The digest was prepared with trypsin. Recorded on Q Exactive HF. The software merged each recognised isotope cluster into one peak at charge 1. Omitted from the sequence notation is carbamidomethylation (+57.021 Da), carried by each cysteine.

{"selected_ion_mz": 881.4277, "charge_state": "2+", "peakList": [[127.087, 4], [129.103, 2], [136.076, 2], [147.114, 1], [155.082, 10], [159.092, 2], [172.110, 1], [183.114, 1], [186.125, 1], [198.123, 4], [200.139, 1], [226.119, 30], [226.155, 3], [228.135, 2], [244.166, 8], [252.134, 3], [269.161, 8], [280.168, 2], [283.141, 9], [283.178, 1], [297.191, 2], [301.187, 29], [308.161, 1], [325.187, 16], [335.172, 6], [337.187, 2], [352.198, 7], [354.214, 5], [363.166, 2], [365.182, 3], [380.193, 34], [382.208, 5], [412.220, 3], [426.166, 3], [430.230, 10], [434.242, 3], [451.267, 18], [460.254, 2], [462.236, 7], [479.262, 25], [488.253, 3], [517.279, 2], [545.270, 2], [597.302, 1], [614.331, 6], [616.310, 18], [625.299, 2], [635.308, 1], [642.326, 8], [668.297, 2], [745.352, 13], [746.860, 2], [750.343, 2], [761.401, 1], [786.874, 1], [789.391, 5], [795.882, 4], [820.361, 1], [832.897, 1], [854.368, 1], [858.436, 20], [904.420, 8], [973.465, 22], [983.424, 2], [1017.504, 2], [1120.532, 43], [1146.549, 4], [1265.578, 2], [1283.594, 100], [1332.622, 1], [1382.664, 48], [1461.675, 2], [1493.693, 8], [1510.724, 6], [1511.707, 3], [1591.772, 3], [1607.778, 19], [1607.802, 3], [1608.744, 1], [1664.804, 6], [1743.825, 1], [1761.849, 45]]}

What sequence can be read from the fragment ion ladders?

A neutral mass of 1760.841 Da follows from the precursor at m/z 881.4277 with charge 2+.

Start at 19.018 (water plus a proton) and follow the y series from the C-terminus:
y1 147.114: +128.096 = K
y2 244.166: +97.052 = P
y3 301.187: +57.021 = G
y4 430.230: +129.043 = E
y5 616.310: +186.080 = W
y6 745.352: +129.042 = E
y7 858.436: +113.084 = L/I
y8 973.465: +115.029 = D
y9 1120.532: +147.067 = F
y10 1283.594: +163.062 = Y
y11 1382.664: +99.070 = V
y12 1510.724: +128.060 = Q
y13 1607.778: +97.054 = P
y14 1664.804: +57.026 = G
What remains between the final y ion and the whole peptide (MH+)? 97.04 = P

In the b series, reading runs from the N-terminus and begins at a proton (1.007):
b2 155.082: +154.075 = maybe G + P; order not shown
b3 252.134: +97.052 = P
b4 380.193: +128.059 = Q
b5 479.262: +99.069 = V
b6 642.326: +163.064 = Y
b7 789.391: +147.065 = F
b8 904.420: +115.029 = D
b9 1017.504: +113.084 = L/I
b10 1146.549: +129.045 = E
b11 1332.622: +186.073 = W
b12 1461.675: +129.053 = E
Gap from the last b ion to MH+ - H2O: 282.16 = a gap, left open

Peptide matched to the spectrum: PGPQVYFDIEWEGPK, computed mass 1760.841 Da. Telling L from I takes more than these masses.

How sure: very high, 99%
Fragment matches: {"1283.59": "y10", "1382.66": "y11", "1761.85": "prec", "1120.53": "y9", "380.19": "b4", "226.12": "int. PQ", "301.19": "y3", "479.26": "b5", "973.47": "y8", "858.44": "y7", "1607.78": "y13", "616.31": "y5", "451.27": "a5", "325.19": "int. PQV", "745.35": "y6", "430.23": "y4", "155.08": "b2", "283.14": "int. GPQ", "904.42": "b8", "642.33": "b6", "1493.69": "y12-NH3", "244.17": "y2", "352.20": "a4", "462.24": "b5-NH3", "614.33": "a6", "1510.72": "y12", "1664.80": "y14", "789.39": "b7", "382.21": "int. GPQV", "795.88": "y13-NH3(2+)", "1146.55": "b10", "198.12": "int. PQ-CO", "127.09": "a2", "412.22": "y4-H2O", "488.25": "int. PQVY", "252.13": "b3", "226.16": "y2-H2O", "426.17": "int. YFD", "136.08": "imm Y", "363.17": "b4-NH3", "159.09": "imm W", "1017.50": "b9", "129.10": "y1-H2O", "625.30": "b6-NH3", "1265.58": "y10-H2O", "1461.68": "b12", "746.86": "y12-H2O(2+)", "228.14": "int. QV", "750.34": "int. PQVYFD", "147.11": "y1", "832.90": "y14(2+)", "200.14": "int. QV-CO", "1332.62": "b11", "761.40": "a7", "283.18": "y3-H2O"}